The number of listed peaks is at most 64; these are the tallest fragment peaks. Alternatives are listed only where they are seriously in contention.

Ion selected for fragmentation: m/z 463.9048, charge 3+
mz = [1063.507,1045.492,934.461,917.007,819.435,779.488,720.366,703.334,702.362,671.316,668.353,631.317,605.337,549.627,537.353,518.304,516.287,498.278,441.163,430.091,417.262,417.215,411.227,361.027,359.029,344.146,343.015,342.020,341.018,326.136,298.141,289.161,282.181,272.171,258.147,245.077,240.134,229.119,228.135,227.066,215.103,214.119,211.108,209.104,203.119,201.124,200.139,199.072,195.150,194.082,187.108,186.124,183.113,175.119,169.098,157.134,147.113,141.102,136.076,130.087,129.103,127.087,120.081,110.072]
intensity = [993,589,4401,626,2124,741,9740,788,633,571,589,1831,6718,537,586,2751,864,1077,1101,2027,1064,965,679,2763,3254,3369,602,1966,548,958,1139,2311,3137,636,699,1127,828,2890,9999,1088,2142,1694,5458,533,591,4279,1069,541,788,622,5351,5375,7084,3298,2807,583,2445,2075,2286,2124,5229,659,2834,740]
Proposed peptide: LNVEDVDSTKNR, 99%
Molecular formula: C56H96N18O23; Calculated monoisotopic mass: 1388.6896 Da; Precursor error: +2.2 ppm; Protein's organism: Homo sapiens; Neutral mass: 1388.693 Da
Identified fragments: 175.119 y1, 200.139 a2, 211.108 b2-NH3, 228.135 b2, 289.161 y2, 326.136 internal VED-H2O, 344.146 internal VED, 417.262 y3, 518.304 y4, 605.337 y5, 702.362 y6-H2O, 703.334 y6-NH3, 720.366 y6, 819.435 y7, 934.461 y8, 1045.492 y9-H2O, 1063.507 y9

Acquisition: In terms of species, the sample is from Homo sapiens. Proteolytic enzyme: trypsin. Fragmented by HCD.